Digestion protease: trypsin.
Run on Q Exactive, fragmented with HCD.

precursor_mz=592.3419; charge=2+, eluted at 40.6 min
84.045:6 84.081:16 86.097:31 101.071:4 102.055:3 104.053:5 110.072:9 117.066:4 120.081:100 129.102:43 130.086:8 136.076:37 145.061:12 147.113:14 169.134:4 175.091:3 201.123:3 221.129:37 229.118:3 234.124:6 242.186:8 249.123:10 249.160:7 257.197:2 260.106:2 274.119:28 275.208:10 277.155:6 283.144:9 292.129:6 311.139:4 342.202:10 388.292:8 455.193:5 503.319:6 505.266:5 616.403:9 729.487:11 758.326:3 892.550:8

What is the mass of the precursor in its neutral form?
M = (m/z − 1.00728) × 2 = 1182.669 Da.

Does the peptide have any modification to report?
Yes, this peptide has carbamylation on the N-terminus.

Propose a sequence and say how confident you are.
[+43.0058]-TFYLLDLKK (high, 90%)

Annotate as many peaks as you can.
y1 = 147.113, y2 = 275.208, y3 = 388.292, y4 = 503.319, y5 = 616.403, y6 = 729.487, y7 = 892.550, b1 = 145.061, b2 = 292.129, b3 = 455.193, y1-H2O = 129.102, y1-NH3 = 130.086, y2-H2O = 257.197, b2-H2O = 274.119, a1 = 117.066, internal-LD-CO = 201.123, internal-LD = 229.118, internal-LK = 242.186, internal-YL-CO = 249.160, internal-YL = 277.155, internal-FY-CO = 283.144, internal-FY = 311.139, internal-LLD = 342.202, internal-YLLD = 505.266, Imm-K-NH3 = 84.081, Imm-L/I = 86.097, Imm-F = 120.081, Imm-Y = 136.076

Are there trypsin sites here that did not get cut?
No cut occurred after K8, so the count is 1.